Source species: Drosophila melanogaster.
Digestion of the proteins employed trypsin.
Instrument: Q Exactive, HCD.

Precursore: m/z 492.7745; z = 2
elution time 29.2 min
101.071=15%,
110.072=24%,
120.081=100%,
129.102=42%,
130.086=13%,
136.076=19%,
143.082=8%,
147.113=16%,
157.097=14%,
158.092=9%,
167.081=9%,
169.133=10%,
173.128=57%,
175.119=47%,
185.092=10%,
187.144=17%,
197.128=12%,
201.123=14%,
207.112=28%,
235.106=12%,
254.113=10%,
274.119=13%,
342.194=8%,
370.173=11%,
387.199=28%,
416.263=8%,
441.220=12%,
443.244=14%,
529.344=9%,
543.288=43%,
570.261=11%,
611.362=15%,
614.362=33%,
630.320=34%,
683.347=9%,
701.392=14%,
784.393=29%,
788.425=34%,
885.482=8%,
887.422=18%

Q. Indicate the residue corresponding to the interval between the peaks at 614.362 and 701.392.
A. Gap: 87.030 | Match: serine (S) | Residue mass: 87.032

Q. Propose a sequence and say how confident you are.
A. VPSSPVVSGR (90%)

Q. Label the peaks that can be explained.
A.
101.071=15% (unknown),
110.072=24% (unknown),
120.081=100% (unknown),
129.102=42% (unknown),
130.086=13% (unknown),
136.076=19% (unknown),
143.082=8% (unknown),
147.113=16% (unknown),
157.097=14% (unknown),
158.092=9% (y1-NH3+),
167.081=9% (unknown),
169.133=10% (a2+),
173.128=57% (unknown),
175.119=47% (y1+),
185.092=10% (unknown),
187.144=17% (unknown),
197.128=12% (b2+),
201.123=14% (unknown),
207.112=28% (unknown),
235.106=12% (unknown),
254.113=10% (unknown),
274.119=13% (unknown),
342.194=8% (y7-H2O++),
370.173=11% (unknown),
387.199=28% (unknown),
416.263=8% (unknown),
441.220=12% (unknown),
443.244=14% (y9++),
529.344=9% (unknown),
543.288=43% (unknown),
570.261=11% (unknown),
611.362=15% (unknown),
614.362=33% (y6+),
630.320=34% (unknown),
683.347=9% (unknown),
701.392=14% (y7+),
784.393=29% (unknown),
788.425=34% (y8+),
885.482=8% (y9+),
887.422=18% (unknown)